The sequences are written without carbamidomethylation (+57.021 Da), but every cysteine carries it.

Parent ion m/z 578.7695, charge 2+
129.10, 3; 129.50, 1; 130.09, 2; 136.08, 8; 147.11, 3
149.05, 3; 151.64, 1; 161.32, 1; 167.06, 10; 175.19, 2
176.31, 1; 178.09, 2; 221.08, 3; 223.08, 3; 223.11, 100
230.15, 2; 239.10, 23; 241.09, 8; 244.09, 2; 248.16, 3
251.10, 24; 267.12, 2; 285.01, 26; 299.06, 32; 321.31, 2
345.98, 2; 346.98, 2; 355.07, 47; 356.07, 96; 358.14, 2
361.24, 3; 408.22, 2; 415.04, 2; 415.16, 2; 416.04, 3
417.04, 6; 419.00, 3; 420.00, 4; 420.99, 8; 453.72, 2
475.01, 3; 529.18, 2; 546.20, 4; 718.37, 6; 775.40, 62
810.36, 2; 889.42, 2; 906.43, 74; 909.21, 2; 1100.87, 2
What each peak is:
147.11 → y1
248.16 → y2
361.24 → y3
718.37 → y6
775.40 → y7
906.43 → y8
453.72 → y8++
251.10 → b2
129.10 → y1-H2O
130.09 → y1-NH3
230.15 → y2-H2O
889.42 → y8-NH3
223.11 → a2
244.09 → internal NE
358.14 → internal NNE
415.16 → internal GNNE
136.08 → Imm-Y
Leading candidate: SYMGNNELTK [99%]
Mods: none
Precursor mass error: +1.2 ppm
Intensity explained: 49%
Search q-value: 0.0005
Neutral mass: 1155.524 Da

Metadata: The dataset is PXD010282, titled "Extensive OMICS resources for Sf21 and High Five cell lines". The study's record names Spodoptera frugiperda and Trichoplusia ni. Sample details: strain: High Five; material: cells; extract: tryptic peptides, high pH reversed-phase prefractionated; method: MaxQuant Andromeda peak list, HCD FTMS. Protease: trypsin. Fragment peaks have been charge-reduced to 1+ wherever their charge could be determined.